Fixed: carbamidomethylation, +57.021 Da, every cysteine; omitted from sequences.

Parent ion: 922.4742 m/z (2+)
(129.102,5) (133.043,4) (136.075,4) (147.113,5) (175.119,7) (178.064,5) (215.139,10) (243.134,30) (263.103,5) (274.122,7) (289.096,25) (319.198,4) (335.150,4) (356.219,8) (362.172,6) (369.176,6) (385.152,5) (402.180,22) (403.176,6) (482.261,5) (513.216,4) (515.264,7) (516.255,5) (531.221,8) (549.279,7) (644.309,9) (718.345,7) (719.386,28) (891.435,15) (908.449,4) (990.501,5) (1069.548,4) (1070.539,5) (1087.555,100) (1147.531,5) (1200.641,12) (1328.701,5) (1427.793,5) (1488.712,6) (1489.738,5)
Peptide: IEICQLPVGDGITLCR
ID confidence: 99%
Alternative assignments: none
Modifications: only the fixed ones
Theoretical neutral mass: 1842.9332 Da
Mass error: +0.4 ppm
Explained intensity: 81%
Bonds covered: 11 of 15
Protein: O-methyltransferase SOMT-9 (SOMT-9, C6SVC4)
Species: Glycine max
Precursor neutral mass: 1842.934 Da
Order not shown by the fragments: I1-E2, G9-D10, G11-I12, T13-L14
Assignments: 133.043 C(cam) immonium; 175.119 y1; 215.139 a2; 243.134 b2; 274.122 internal IC; 289.096 internal CQ; 335.150 y2; 356.219 b3; 369.176 internal PVGD; 402.180 internal ICQ; 515.264 internal ICQL; 516.255 b4; 531.221 internal EICQ; 549.279 y4; 644.309 b5; 719.386 y6; 891.435 y8; 990.501 y9; 1069.548 y10-H2O; 1070.539 y10-NH3; 1087.555 y10; 1200.641 y11; 1328.701 y12; 1488.712 y13

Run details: The material is from Glycine max. Sample conditions: material: leaf; setting: growth chamber, vermiculite; time: 28 days after planting. Peptides were produced with trypsin as the protease. Mass spectrometer used: Q Exactive HF.